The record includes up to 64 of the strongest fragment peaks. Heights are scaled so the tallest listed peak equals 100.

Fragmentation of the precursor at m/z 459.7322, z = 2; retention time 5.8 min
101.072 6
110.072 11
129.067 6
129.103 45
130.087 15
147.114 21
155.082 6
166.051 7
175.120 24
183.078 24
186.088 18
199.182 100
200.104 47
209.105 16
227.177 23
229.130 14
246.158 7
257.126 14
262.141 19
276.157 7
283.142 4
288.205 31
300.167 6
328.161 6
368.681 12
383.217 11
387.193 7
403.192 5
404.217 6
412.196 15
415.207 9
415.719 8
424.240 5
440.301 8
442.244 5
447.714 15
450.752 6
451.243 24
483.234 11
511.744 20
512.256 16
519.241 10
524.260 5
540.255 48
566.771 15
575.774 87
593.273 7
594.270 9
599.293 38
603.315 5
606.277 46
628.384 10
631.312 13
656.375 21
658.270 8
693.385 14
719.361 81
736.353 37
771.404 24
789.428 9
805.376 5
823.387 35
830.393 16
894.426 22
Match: AQLSDQEK (99%)
From protein: PspA/IM30 family (DEACI_2451, A0A8S0WGD1) | Position in protein: 120-127
Peaks accounted for:
- 147.114: y1+
- 276.157: y2+
- 404.217: y3+
- 519.241: y4+
- 606.277: y5+
- 719.361: y6+
- 200.104: b2+
- 129.103: y1-H2O+
- 130.087: y1-NH3+
- 387.193: y3-NH3+
- 830.393: y7-NH3+
- 415.207: y7-H2O++
- 183.078: b2-NH3+
- 101.072: imm(Q)
Likely also present: LIAGGAASHSEHAR [z=3] - y1+ 175.120, b2+ 227.177, y2+ 246.158, y3+ 383.217, y5+ 599.293, y6+ 736.353, y7+ 823.387, y8+ 894.426

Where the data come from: Biological source: Acididesulfobacillus acetoxydans. Sample conditions: strain: DSM 29876; material: cells; medium: anoxic basal medium with glycerol and yeast extract; time: mid-exponential phase; treatment: sulfate as electron acceptor (20 mM sulfate). Proteins were subjected to digestion with trypsin. The instrument in this experiment was Orbitrap Exploris 480; ions were fragmented by HCD.